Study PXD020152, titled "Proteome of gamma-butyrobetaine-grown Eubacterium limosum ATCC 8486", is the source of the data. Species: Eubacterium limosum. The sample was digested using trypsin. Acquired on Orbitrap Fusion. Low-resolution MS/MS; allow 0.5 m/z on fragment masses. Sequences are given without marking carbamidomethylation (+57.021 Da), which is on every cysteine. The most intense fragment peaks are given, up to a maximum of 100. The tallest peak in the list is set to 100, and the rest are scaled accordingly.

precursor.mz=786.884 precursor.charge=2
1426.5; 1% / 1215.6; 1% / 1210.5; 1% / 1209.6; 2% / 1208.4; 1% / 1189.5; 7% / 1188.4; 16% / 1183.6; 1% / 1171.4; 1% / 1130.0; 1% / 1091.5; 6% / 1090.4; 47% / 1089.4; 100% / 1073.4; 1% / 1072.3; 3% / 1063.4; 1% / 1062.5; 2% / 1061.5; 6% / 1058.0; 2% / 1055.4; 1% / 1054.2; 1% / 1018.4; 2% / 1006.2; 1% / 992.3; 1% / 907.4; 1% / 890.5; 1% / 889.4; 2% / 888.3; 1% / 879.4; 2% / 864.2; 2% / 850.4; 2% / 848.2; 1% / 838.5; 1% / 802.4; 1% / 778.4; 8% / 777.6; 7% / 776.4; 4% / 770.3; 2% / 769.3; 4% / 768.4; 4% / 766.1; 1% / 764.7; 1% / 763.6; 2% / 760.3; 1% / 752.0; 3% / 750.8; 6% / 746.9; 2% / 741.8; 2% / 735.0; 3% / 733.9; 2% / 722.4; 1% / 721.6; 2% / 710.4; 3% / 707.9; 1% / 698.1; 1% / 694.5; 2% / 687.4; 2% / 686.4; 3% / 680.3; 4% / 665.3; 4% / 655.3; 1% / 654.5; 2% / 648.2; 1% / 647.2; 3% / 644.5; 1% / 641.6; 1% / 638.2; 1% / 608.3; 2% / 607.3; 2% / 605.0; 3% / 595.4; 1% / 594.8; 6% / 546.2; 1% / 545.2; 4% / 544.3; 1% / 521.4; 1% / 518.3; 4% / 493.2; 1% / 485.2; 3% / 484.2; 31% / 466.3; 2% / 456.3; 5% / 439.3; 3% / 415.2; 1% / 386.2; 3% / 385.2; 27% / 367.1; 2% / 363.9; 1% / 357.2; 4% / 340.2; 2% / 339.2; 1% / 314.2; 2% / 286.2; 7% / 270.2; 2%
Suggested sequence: VDAVVPIENDMNEK
Reliability: firm, 99%
Modified residues: none | Explained intensity: 62% | Bonds covered: 4 of 13 | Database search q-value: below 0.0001 | Order not fixed by the main ion series: V1-A3, P6-I7, E8-K14
Peak annotations: {"b3": 286.2, "a4": 357.2, "b4-H2O": 367.1, "b4": 385.2, "b4 iso1": 386.2, "a5": 456.3, "b5": 484.2, "b5 iso1": 485.2, "y9(2+)": 545.2, "y10(2+)": 594.8, "b7": 694.5, "y7": 879.4, "y9": 1089.4, "y9 iso1": 1090.4, "y10": 1188.4, "y10 iso1": 1189.5}